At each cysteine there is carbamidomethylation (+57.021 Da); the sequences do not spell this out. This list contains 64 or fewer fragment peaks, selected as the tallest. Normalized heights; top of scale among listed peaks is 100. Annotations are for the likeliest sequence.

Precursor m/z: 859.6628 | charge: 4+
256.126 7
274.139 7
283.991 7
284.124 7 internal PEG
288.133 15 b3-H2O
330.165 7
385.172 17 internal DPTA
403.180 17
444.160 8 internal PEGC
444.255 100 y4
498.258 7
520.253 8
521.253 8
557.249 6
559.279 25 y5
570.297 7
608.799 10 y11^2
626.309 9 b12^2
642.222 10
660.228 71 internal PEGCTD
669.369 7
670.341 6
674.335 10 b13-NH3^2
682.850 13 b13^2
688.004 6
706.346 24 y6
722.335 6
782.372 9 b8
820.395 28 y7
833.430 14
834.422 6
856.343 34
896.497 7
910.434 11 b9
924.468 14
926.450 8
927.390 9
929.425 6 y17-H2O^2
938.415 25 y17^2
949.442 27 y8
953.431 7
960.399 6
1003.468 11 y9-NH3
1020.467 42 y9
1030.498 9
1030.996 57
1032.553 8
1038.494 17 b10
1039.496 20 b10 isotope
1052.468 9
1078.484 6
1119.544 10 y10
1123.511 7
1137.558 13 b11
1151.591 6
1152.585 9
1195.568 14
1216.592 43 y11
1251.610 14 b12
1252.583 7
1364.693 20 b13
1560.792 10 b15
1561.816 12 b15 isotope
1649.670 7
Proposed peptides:
#1 GTFYGKGAQQVNLPVPEGCTDPVAENFDPTAR - 0.99
PTMs: only the fixed ones
Source protein: Ribulose bisphosphate carboxylase/oxygenase activase, chloroplastic (RCA, P10896)
Taxon: Arabidopsis thaliana
Observed mass: 3434.622 Da

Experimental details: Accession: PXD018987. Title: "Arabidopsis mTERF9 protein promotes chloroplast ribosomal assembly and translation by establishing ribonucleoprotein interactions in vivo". Species of origin: Arabidopsis thaliana. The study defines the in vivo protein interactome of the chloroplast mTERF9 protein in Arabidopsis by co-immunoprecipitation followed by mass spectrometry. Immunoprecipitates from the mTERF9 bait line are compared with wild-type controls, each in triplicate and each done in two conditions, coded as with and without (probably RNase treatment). Mass spectrometer used: Q Exactive.